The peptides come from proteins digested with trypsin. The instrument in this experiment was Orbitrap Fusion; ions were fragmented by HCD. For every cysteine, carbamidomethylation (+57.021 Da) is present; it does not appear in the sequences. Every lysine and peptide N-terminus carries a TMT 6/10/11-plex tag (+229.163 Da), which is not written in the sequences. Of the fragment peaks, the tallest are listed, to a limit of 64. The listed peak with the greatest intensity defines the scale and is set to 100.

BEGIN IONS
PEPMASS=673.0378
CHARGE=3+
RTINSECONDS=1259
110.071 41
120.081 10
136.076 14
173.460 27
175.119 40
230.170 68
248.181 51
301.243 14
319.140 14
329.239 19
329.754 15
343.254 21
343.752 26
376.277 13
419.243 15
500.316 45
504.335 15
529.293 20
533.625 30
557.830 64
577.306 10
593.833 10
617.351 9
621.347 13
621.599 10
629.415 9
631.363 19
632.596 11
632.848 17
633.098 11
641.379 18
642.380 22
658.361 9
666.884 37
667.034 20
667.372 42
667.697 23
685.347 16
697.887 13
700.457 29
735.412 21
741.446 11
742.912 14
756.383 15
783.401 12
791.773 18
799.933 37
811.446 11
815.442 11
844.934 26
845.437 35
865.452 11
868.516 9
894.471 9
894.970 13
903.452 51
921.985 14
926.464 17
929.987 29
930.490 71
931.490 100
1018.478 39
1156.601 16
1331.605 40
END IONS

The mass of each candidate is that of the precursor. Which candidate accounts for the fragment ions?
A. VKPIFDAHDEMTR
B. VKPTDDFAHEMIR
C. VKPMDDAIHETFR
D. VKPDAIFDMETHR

Answer: B

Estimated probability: 99%
Assignments: {"y1": 175.12, "y3": 419.24, "y5": 685.35, "y6": 756.38, "y7": 903.45, "y8": 1018.48, "y11": 1331.61, "y12²⁺": 844.93, "b1": 329.24, "b2²⁺": 343.75, "b5²⁺": 500.32, "b6²⁺": 557.83, "b7²⁺": 631.36, "b8²⁺": 666.88, "b9²⁺": 735.41, "b10²⁺": 799.93, "b11²⁺": 865.45, "a1": 301.24, "precursor-H2O³⁺": 667.03, "imm. H": 110.07, "imm. F": 120.08, "intact tag": 230.17, "precursor-H2O³⁺ iso1": 667.37, "y12²⁺ iso1": 845.44}